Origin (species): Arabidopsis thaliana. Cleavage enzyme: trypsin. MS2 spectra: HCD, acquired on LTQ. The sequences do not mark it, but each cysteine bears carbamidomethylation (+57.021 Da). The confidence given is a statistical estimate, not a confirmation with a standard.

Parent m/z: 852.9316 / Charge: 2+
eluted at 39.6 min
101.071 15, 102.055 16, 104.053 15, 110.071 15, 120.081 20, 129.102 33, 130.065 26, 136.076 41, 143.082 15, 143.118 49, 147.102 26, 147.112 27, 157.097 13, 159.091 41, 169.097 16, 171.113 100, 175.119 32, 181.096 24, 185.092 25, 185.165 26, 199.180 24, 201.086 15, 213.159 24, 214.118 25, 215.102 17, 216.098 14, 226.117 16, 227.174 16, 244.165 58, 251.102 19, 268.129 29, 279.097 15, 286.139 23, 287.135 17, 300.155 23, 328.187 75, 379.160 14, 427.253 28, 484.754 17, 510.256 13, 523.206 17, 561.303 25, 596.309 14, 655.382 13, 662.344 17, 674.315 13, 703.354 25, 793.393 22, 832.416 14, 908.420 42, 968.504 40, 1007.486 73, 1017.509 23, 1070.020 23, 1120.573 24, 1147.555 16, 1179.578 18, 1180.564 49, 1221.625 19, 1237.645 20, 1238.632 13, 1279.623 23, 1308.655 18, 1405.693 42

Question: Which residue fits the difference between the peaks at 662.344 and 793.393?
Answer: The gap is 131.049, which matches methionine (M), residue mass 131.040.

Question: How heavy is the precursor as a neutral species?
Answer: Mass (neutral) 1703.849 Da, computed as (m/z − 1.00728) × 2.

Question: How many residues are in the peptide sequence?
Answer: The peptide is 16 residues long.

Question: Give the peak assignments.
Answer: imm. E = 102.055 | imm. M = 104.053 | y1-H2O = 129.102 | imm. Y = 136.076 | a2 = 143.118 | y1 = 147.112 | b2 = 171.113 | y2 = 244.165 | internal PST-H2O = 268.129 | internal PST = 286.139 | b3 = 300.155 | internal IVD = 328.187 | y5 = 561.303 | y6 = 662.344 | y13 2+ = 703.354 | y7 = 793.393 | y8 = 908.420 | y9 = 1007.486 | y10 = 1120.573 | y11 = 1221.625 | y12 = 1308.655 | y13 = 1405.693

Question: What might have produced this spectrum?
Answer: VAEPSTIVDMTGPYPK, very high

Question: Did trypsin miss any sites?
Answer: No site was missed.

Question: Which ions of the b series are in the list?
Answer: b2 and b3.

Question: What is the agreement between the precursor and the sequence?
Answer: Theoretical m/z = 852.9293, thus error = +2.7 ppm.

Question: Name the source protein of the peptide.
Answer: Threonylcarbamoyl-AMP synthase (At3g01920, A0A1I9LM38), residues 288 to 303 (not unique: other genes encoding it, 3).